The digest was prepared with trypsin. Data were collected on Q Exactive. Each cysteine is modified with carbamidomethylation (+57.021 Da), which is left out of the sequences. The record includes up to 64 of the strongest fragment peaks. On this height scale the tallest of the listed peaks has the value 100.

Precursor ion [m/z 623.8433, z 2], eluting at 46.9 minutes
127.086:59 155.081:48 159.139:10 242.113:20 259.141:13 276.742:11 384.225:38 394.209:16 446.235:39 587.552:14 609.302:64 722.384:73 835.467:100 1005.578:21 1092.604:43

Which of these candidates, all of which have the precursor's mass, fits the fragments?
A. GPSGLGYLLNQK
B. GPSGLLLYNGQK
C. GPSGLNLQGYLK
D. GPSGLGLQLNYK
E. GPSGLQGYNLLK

Option B. Match counts for b and y ions: 5 for A, 8 for B, 5 for C, 5 for D and 5 for E.

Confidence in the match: 99%
What each peak is: 127.086: a2+; 155.081: b2+; 242.113: b3+; 394.209: b5-H2O+; 446.235: y4+; 609.302: y5+; 722.384: y6+; 835.467: y7+; 1005.578: y9+; 1092.604: y10+